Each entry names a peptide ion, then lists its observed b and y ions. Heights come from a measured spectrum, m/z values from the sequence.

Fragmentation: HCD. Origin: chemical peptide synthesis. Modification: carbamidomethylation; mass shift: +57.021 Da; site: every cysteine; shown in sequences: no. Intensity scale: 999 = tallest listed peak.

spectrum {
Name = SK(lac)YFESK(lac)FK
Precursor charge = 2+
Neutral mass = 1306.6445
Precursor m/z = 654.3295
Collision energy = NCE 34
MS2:
147.113(161) <y1+>, 288.155(918) <b2+>, 294.181(222) <y2+>, 451.219(263) <b3+>, 494.297(191) <y3+>, 581.277(16) <b8++>, 581.329(419) <y4+>, 598.287(21) <b4+>, 710.372(308) <y5+>, 727.330(55) <b5+>
857.440(561) <y6+>, 1020.504(999) <y7+>
}

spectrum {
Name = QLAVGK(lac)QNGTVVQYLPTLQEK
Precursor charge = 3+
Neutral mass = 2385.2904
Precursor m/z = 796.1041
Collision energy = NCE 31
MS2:
147.113(394) <y1+>, 242.150(173) <b2+>, 259.153(36) <y4++>, 276.155(47) <y2+>, 313.187(207) <b3+>, 358.203(164) <y6++>, 404.214(115) <y3+>, 412.255(164) <b4+>, 469.277(79) <b5+>, 484.762(177) <b9++>
517.298(235) <y4+>, 535.285(129) <b10++>, 584.820(29) <b11++>, 618.346(162) <y5+>, 669.393(75) <b6+>, 698.383(127) <b13++>, 715.398(999) <y6+>, 738.409(31) <y13++>, 779.915(115) <b14++>, 828.483(333) <y7+>
836.457(18) <b15++>, 911.495(15) <b8+>, 935.507(11) <b17++>, 959.518(149) <y16++>, 968.516(52) <b9+>, 991.546(447) <y8+>, 1037.563(51) <y18++>, 1069.564(91) <b10+>, 1119.604(478) <y9+>, 1168.632(43) <b11+>
1218.673(139) <y10+>
}

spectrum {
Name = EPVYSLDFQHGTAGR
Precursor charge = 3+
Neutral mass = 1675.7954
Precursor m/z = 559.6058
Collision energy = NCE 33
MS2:
175.119(171) <y1+>, 227.103(46) <b2+>, 232.140(78) <y2+>, 299.656(244) <y6++>, 303.178(88) <y3+>, 326.171(22) <b3+>, 363.686(34) <y7++>, 404.225(125) <y4+>, 437.220(301) <y8++>, 461.247(837) <y5+>
494.733(420) <y9++>, 551.275(446) <y10++>, 594.791(915) <y11++>, 598.306(999) <y6+>, 676.323(492) <y12++>, 725.857(96) <y13++>, 726.364(446) <y7+>, 873.433(346) <y8+>, 988.460(432) <y9+>, 1101.544(100) <y10+>
1188.576(147) <y11+>, 1351.639(13) <y12+>
}

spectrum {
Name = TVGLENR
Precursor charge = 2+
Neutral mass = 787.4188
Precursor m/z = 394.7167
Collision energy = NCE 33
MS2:
175.119(999) <y1+>, 201.123(246) <b2+>, 258.145(69) <b3+>, 266.148(42) <y4++>, 289.162(132) <y2+>, 418.204(115) <y3+>, 588.310(134) <y5+>
}

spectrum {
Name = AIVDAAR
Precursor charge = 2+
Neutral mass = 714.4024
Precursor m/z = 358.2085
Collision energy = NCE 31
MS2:
175.119(149) <y1+>, 185.128(251) <b2+>, 246.156(21) <y2+>, 266.148(22) <y5++>, 284.197(9) <b3+>, 317.193(271) <y3+>, 322.690(6) <y6++>, 399.224(2) <b4+>, 432.220(341) <y4+>, 531.289(999) <y5+>
644.373(15) <y6+>
}